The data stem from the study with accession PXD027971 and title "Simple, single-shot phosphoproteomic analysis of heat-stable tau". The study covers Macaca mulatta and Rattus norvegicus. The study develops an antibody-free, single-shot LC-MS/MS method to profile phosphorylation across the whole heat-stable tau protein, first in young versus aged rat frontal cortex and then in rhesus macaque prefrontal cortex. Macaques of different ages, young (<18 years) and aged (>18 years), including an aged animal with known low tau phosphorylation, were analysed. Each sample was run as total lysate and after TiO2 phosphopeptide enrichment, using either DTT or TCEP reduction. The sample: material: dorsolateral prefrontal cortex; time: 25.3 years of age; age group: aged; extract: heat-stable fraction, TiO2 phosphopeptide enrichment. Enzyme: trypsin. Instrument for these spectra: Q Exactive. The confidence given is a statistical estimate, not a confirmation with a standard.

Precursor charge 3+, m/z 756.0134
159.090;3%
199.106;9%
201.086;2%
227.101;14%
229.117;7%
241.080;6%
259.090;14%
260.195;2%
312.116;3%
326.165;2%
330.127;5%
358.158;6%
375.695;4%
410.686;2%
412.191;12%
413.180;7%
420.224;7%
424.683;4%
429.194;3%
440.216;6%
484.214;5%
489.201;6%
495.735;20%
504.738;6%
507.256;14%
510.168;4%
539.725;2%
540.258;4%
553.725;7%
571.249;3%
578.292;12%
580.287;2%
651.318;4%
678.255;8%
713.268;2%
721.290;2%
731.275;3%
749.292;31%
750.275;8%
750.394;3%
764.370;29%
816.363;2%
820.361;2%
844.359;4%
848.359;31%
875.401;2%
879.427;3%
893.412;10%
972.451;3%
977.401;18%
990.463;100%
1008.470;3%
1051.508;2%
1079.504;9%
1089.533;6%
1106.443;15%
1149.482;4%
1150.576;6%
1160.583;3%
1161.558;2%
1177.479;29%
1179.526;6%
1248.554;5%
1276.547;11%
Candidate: DRAS[Phospho]PAAVEEAVPEWASC[Carbamidomethyl]LK
Posterior probability: 99%
Mods: phosphorylation on S4 and carbamidomethylation on C18
Error: +2.1 ppm
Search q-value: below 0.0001
Labelled peaks:
* 990.46 = y8
* 848.36 = b8
* 749.29 = b7
* 1177.48 = b11
* 764.37 = y6
* 495.74 = y8^2+
* 977.40 = b9
* 1106.44 = b10
* 507.26 = y4
* 259.09 = int. EE
* 227.10 = int. PE
* 578.29 = y5
* 412.19 = b4-H3PO4
* 1276.55 = b12
* 893.41 = y7
* 1079.50 = b11-H3PO4
* 199.11 = int. PE-CO
* 678.26 = b6
* 553.73 = b10^2+
* 229.12 = int. VE
* 413.18 = int. PEW
* 420.22 = y3
* 504.74 = b10-H3PO4^2+
* 489.20 = b9^2+
* 358.16 = int. VEE
* 440.22 = b9-H3PO4^2+
* 241.08 = int. EE-H2O
* 1089.53 = y9
* 330.13 = int. EEA
* 1248.55 = a12
* 484.21 = int. PEWA
* 651.32 = b7-H3PO4
* 424.68 = b8^2+
* 510.17 = b4
* 375.70 = b8-H3PO4^2+
* 540.26 = b11-H3PO4^2+
* 1149.48 = a11
* 879.43 = b9-H3PO4
* 1008.47 = b10-H3PO4
* 731.28 = b7-H2O
* 429.19 = int. AVEE
* 159.09 = imm. W
* 972.45 = y8-H2O
* 571.25 = int. PEWAS
* 312.12 = int. EEA-H2O
* 326.17 = b7-H3PO4^2+
* 820.36 = a8
* 201.09 = int. EA
* 875.40 = y7-H2O
* 260.20 = y2